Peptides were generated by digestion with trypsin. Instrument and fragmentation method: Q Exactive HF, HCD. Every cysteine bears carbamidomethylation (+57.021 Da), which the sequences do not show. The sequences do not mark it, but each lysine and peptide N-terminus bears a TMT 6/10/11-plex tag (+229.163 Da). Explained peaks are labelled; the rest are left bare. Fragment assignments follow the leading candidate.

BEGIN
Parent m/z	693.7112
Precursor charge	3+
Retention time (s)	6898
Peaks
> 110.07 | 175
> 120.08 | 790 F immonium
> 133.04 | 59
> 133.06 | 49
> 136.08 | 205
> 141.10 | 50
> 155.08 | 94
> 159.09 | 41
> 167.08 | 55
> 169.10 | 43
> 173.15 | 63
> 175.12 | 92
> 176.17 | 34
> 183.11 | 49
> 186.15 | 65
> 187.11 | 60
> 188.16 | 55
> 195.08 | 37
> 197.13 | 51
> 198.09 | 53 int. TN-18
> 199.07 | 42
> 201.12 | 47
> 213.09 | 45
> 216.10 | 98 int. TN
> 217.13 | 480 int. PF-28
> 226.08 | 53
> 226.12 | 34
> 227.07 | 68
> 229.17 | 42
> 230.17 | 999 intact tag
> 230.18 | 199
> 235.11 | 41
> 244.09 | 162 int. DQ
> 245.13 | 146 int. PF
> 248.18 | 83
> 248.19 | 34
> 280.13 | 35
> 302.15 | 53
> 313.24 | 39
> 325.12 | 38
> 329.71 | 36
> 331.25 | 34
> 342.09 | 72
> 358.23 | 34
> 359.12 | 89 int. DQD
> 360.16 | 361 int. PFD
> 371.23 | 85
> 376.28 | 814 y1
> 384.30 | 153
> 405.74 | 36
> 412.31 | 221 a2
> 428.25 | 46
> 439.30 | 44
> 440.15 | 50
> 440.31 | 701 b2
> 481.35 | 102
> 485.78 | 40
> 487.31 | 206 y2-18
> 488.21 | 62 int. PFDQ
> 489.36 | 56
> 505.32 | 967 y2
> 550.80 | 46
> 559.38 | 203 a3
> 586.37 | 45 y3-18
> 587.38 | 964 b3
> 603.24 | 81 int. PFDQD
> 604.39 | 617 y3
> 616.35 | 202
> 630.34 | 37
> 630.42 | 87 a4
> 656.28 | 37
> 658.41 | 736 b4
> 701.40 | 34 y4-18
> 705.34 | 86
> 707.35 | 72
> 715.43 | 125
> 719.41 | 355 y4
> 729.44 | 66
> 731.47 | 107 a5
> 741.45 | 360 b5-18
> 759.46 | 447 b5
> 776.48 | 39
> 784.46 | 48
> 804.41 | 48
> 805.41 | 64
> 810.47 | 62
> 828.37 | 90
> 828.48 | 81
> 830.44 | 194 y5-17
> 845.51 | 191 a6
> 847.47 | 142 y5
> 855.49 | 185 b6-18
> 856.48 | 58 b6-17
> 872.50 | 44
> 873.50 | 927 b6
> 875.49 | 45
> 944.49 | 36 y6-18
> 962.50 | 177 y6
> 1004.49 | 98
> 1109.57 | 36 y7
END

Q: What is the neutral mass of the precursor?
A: Neutral mass: 2078.112 Da; formula: (m/z − 1.00728) × 3.

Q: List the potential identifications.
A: PLFATNPFDQDVEK
Confidence: high
Other possibilities: none

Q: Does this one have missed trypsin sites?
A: The peptide contains none.

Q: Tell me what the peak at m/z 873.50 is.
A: m/z 873.50 is labelled b6, which refers to the first 6 residues (PLFATN), charge 1+.

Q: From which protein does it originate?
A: Signal transducing adapter molecule 1 (STAM, Q92783), residues 2 to 15.